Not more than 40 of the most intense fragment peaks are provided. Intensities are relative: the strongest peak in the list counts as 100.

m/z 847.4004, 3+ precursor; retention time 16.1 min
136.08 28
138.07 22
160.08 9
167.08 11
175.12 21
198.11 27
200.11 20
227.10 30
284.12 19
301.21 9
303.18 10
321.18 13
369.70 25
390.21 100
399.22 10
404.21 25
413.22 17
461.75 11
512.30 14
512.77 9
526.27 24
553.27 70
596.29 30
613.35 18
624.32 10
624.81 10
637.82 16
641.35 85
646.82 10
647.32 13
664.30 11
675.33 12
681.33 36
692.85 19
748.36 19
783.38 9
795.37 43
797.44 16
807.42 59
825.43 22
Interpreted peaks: y1 +R = 175.12, y2 +Q = 303.18, y3 +S = 390.21, y4 +Y = 553.27, y5 +Q = 681.33, y6 +N = 795.37, b1 +(+144.10)-R = 301.21, b4 +PGG = 512.30, b5 +E = 641.35, b5(2+) = 321.18, b6(2+) +P = 369.70, b7 +S = 825.43, b7(2+) = 413.22, b8(2+) +P = 461.75, b9(2+) +E = 526.27, b14(2+) = 748.36, y5-NH3 = 664.30, b5-NH3 = 624.32, b7-H2O = 807.42, b7-H2O(2+) = 404.21, b11-H2O(2+) = 596.29, b12-H2O(2+) = 646.82, b13-H2O(2+) = 675.33, a5 = 613.35, a7 = 797.44, int(EP) = 227.10, int(GEP) = 284.12, imm. Y = 136.08, b12-H2O(2+) isotope = 647.32
Likeliest peptide: (+144.10)-RPGGEPSPEGTTGQSYNQYSQR, 0.99
Modified residues: an iTRAQ 4-plex tag on the N-terminus | Molecular formula: C103[13C]3H162N33[15N]O39 | Theoretical neutral mass: 2539.1809 Da | Precursor error: -0.6 ppm | Cleavages seen: 14 of 21 | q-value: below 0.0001 | Organism: Homo sapiens | Stretches of unproven order: P2-G4, G10-Q14, S15-Y16

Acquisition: The material is from Homo sapiens. The proteins were cleaved with trypsin. Fragment spectra were generated by HCD and measured on LTQ Orbitrap.